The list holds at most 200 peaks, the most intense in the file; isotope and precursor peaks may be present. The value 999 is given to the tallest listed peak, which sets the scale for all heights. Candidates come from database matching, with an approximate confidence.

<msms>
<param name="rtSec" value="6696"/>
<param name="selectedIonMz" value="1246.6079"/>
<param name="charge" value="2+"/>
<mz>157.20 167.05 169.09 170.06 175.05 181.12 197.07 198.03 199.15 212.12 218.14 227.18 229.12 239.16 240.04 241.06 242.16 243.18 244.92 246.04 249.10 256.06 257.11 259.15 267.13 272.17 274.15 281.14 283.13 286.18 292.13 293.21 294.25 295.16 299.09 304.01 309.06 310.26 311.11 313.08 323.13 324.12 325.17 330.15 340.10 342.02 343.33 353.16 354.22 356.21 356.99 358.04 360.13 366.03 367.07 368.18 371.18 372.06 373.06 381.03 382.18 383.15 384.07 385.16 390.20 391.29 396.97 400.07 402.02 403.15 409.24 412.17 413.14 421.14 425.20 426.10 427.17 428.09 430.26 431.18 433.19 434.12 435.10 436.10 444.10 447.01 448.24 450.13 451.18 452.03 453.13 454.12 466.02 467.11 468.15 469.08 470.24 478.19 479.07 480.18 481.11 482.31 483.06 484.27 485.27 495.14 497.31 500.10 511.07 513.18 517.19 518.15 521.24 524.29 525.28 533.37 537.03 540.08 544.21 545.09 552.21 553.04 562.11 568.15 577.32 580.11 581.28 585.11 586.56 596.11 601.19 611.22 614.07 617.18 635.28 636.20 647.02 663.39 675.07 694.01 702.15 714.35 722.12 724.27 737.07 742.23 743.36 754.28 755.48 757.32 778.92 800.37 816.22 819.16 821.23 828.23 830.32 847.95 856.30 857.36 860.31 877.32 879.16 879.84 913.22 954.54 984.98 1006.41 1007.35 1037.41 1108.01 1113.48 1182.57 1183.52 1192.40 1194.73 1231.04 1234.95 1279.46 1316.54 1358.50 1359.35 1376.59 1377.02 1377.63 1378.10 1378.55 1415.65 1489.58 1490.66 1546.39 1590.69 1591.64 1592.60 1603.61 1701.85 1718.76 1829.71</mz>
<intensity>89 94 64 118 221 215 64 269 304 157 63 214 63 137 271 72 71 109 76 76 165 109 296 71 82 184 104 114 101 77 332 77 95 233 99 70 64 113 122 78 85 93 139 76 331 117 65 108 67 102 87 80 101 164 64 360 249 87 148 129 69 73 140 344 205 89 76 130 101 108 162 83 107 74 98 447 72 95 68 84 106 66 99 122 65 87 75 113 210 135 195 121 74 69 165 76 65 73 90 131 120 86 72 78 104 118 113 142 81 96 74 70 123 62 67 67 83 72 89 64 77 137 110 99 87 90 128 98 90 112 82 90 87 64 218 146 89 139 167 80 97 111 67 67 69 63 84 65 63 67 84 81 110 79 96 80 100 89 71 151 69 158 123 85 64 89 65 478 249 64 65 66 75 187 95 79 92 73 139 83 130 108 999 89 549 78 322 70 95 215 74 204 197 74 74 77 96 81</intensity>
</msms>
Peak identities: y1 = 175.05, y4 = 521.24, y5 = 635.28, y7 = 877.32, y8 = 1006.41, y10 = 1192.40, y11 = 1279.46, y12 = 1376.59, y13 = 1489.58, y14 = 1590.69, y15 = 1718.76, b2 = 227.18, y5-H2O = 617.18, y15-NH3 = 1701.85, b6-NH3 = 757.32, a2 = 199.15, y3 or b3 = 390.20, y8 iso1 = 1007.35, y14 iso1 = 1591.64
Potential peptides:
#1 ILYQQQQTLPSADELENMTNR	firm
Modified residues: none
Calculated mass: 2491.2013 Da
Precursor error: -0.0 ppm
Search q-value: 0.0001
Measured neutral mass: 2491.201 Da

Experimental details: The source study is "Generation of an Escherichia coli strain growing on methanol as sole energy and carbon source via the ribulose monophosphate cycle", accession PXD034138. The sample was taken from Escherichia coli. Conditions of this sample: material: cells. Protein cleavage by trypsin. Spectra from Orbitrap Fusion Lumos. Fragment masses are of low resolution, good to about 0.5 m/z.